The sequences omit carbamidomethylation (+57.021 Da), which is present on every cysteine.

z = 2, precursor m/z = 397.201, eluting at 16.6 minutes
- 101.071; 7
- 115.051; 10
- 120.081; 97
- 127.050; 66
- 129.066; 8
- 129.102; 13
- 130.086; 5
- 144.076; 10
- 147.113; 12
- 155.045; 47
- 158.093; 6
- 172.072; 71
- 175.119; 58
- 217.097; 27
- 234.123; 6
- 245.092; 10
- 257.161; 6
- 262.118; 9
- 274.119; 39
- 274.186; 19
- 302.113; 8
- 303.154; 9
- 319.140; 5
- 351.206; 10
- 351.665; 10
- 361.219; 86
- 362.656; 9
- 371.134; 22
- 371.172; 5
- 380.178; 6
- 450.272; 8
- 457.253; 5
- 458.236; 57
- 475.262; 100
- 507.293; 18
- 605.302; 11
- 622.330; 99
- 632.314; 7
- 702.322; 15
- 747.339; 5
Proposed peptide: GNFNSVR
Confidence: 0.99
Close rivals: none
PTMs: none | Backbone bonds with an ion: 5 of 6 | Order taken from the database: G1-N2
Interpreted peaks: 175.119 -> y1; 274.186 -> y2; 361.219 -> y3; 475.262 -> y4; 622.330 -> y5; 172.072 -> b2; 319.140 -> b3; 158.093 -> y1-NH3; 257.161 -> y2-NH3; 457.253 -> y4-H2O; 458.236 -> y4-NH3; 605.302 -> y5-NH3; 303.154 -> y5-NH3(2+); 155.045 -> b2-NH3; 302.113 -> b3-NH3; 144.076 -> a2; 234.123 -> int(NF-CO); 262.118 -> int(NF); 120.081 -> imm F

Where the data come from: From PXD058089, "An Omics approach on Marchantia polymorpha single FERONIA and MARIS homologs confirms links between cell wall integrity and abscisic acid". The sample is from Marchantia polymorpha. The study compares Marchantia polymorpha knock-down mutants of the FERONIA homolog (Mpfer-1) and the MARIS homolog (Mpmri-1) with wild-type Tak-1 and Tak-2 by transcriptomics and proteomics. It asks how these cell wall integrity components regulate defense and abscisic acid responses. Sample details: run type: fraction series; material: thallus with rhizoids; pooled conditions: Tak-1, Tak-2, Mpfer-1, Mpmri-1; extract: strong cation exchange fractionation; fraction: SCX fraction 6. Protein digestion was performed with trypsin. Instrument used: Q Exactive Plus. Fragmentation used: HCD.